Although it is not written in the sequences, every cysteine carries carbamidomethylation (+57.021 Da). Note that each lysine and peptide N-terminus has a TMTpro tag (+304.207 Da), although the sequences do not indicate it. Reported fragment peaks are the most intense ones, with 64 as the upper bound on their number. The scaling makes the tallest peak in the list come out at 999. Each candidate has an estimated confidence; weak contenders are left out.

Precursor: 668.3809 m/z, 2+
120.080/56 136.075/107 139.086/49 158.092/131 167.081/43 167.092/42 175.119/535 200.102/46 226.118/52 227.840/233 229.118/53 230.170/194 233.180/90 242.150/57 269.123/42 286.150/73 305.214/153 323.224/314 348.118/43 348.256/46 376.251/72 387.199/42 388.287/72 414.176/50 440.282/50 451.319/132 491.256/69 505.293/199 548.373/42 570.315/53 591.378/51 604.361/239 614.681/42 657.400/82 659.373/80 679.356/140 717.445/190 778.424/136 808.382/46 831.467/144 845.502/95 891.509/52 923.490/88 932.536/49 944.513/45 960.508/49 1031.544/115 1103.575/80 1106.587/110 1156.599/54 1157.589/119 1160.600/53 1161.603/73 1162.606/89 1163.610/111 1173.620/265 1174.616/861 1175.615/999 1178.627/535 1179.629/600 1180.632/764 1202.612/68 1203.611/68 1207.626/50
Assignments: 158.092 = y1-NH3, 175.119 = y1, 286.150 = y2-NH3, 305.214 = tag ion, 348.256 = a1, 376.251 = b1, 387.199 = y3-NH3, 491.256 = y4, 505.293 = b2, 604.361 = b3, 659.373 = p-H2O++, 717.445 = b4, 831.467 = y7, 845.502 = b5, 932.536 = b6, 960.508 = y8
Best candidate: AEVLQSTQR
Probability correct: 99%
Not ruled out: none
Modified residues: only the fixed ones
Formula: C50[13C]7H99N15[15N]2O19
Theoretical neutral mass: 1334.7479 Da
Precursor mass error: -0.5 ppm
Intensity explained: 22%
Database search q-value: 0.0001
Taxon: Homo sapiens
Order not shown by the fragments: T7-Q8

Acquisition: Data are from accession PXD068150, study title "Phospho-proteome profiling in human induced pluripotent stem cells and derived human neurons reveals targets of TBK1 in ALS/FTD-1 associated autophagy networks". The origin of the sample is Homo sapiens. Enzymatic digestion was performed using trypsin. Note that fragmentation was by HCD.